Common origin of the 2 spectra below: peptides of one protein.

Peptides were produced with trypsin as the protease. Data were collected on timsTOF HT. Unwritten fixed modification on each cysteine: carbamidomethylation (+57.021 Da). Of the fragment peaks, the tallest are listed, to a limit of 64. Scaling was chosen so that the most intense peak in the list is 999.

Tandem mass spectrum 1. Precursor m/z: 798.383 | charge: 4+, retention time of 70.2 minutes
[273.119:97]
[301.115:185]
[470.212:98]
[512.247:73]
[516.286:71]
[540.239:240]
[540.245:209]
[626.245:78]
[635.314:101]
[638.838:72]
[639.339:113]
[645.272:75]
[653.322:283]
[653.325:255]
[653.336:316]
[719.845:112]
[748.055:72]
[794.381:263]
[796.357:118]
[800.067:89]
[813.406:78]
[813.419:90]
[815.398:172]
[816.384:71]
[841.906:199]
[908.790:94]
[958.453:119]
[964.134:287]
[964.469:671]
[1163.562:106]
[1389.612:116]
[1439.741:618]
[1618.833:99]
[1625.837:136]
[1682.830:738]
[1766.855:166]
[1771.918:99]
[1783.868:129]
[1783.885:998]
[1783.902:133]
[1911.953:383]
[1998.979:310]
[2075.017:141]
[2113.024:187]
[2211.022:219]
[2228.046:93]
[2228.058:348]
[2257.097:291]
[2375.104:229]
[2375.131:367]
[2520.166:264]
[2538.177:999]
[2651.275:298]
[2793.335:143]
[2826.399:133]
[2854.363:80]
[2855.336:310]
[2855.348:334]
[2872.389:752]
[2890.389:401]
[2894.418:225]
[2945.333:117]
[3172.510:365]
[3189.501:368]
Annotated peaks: 1163.562 y10, 638.838 y11^2+, 1439.741 y12, 1625.837 y13, 813.406 y13^2+, 1682.830 y14, 841.906 y14^2+, 1783.885 y15, 1911.953 y16, 1998.979 y17, 2113.024 y18, 2228.046 y19, 2375.104 y20, 2538.177 y21, 2651.275 y22, 2793.335 y24, 2890.389 y25, 964.134 y25^3+, 301.115 b4, 540.239 b7, 653.325 b8, 816.384 b9, 1618.833 y14-64, 1766.855 y15-17, 2211.022 y19-17, 2520.166 y21-18, 2826.399 y25-64, 2872.389 y25-18, 635.314 b8-18, 1389.612 b14-18, 273.119 a4, 512.247 a7, 516.286 internal PAAIY, 964.469 y25^3+ 13C
Best match: GGGEPAAIYFDNSQTGWYLGM(+15.99)DKDGQLKR 99%

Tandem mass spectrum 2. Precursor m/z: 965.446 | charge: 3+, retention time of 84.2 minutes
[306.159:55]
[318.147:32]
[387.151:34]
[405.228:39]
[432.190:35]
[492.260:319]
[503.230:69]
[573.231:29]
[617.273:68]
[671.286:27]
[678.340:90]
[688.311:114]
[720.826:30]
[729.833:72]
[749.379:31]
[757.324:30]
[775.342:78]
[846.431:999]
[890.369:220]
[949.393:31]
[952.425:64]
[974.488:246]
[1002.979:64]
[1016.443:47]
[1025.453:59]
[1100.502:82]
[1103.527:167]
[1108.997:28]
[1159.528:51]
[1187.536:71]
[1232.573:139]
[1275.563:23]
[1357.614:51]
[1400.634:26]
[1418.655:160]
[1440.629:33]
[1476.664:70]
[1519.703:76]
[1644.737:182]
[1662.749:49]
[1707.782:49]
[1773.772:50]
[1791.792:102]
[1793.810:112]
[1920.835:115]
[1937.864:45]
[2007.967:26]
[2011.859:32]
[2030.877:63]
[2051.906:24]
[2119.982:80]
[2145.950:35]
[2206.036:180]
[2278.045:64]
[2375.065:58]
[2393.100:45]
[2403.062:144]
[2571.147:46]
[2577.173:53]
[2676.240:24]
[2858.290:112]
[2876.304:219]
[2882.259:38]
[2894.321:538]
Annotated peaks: 306.159 y2, 405.228 y3, 492.260 y4, 678.340 y5, 749.379 y6, 846.431 y7, 974.488 y8, 1103.527 y9, 1232.573 y10, 1418.655 y11, 1519.703 y12, 1707.782 y14, 1002.979 y17^2+, 2119.982 y18, 2278.045 y20, 2577.173 y23, 2676.240 y24, 318.147 b3, 432.190 b4, 503.230 b5, 617.273 b6, 688.311 b7, 775.342 b8, 890.369 b9, 1100.502 b11, 1187.536 b12, 1476.664 b15, 1662.749 b16, 1791.792 b17, 1920.835 b18, 2145.950 b20, 2403.062 b22, 1400.634 y11-18, 2375.065 y21-17, 671.286 b7-17, 757.324 b8-18, 1357.614 b14-18, 1644.737 b16-18, 1773.772 b17-18, 2030.877 b19-18, 2571.147 b24-18, 2894.321 precursor, 387.151 internal EEQ, 573.231 internal WEEQ
Best match: SMVNANASDPLSSTTWEEQPAWSVMR 99%

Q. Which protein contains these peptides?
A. Tail fiber protein (A0AB39AI84, Pseudomonas phage).

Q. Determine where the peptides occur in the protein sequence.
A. SMVNANASDPLSSTTWEEQPAWSVMR (108-133), GGGEPAAIYFDNSQTGWYLGMDKDGQLKR (592-620).

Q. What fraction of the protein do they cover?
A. Together they cover 55 out of 964 residues (6%).